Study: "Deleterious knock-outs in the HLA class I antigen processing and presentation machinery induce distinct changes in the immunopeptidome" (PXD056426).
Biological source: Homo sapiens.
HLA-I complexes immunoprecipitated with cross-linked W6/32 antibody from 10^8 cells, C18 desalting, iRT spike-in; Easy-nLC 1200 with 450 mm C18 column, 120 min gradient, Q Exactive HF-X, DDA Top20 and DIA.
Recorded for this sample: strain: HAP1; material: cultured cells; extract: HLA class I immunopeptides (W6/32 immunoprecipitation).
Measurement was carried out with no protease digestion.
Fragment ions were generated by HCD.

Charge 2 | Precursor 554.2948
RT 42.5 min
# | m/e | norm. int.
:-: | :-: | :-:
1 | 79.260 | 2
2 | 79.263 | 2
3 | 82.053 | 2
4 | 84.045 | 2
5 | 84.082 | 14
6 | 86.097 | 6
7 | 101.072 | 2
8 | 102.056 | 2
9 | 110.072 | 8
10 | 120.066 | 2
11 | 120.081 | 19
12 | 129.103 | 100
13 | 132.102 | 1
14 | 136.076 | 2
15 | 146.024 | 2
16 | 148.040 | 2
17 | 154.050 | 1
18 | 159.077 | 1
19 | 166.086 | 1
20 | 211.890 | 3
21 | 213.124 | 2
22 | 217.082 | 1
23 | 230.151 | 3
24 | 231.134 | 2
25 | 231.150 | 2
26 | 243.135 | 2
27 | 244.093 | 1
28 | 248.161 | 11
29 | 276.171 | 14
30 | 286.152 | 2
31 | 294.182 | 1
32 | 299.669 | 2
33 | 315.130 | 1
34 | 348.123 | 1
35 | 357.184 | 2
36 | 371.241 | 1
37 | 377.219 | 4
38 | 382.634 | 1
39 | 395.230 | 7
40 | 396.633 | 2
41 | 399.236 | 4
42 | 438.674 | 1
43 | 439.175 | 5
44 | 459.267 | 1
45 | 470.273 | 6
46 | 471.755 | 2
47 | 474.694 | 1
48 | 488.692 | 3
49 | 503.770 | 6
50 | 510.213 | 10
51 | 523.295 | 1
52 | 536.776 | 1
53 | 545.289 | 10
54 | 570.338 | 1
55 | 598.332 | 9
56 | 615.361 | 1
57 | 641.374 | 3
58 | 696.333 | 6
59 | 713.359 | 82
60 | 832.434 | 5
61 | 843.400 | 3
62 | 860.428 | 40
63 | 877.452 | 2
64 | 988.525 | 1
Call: REIAQDFKT
Confidence in the match: 99%
Not ruled out: none in contention
Calculated monoisotopic mass: 1106.5720 Da | Precursor error: +2.7 ppm | Share of listed intensity explained: 60% | Bonds covered: 7 of 8 | Measured neutral mass: 1106.575 Da
Peak identities: 713.359 -> b6 | 860.428 -> b7 | 120.081 -> imm(F) | 84.082 -> imm(K-NH3) | 276.171 -> internal FK | 248.161 -> y2 | 545.289 -> precursor-H2O^2 | 598.332 -> b5 | 395.230 -> y3 | 86.097 -> imm(L/I) | 470.273 -> b4 | 696.333 -> b6-NH3 | 832.434 -> a7 | 399.236 -> b3 | 377.219 -> y3-H2O | 843.400 -> b7-NH3 | 230.151 -> y2-H2O | 231.134 -> y2-NH3 | 299.669 -> b5^2 | 84.045 -> imm(E-H2O) | 120.066 -> y1 | 101.072 -> imm(Q) | 357.184 -> b6^2 | 286.152 -> b2 | 102.056 -> y1-H2O | 243.135 -> internal EI | 315.130 -> internal AQD | 570.338 -> a5 | 988.525 -> b8 | 244.093 -> internal QD | 371.241 -> a3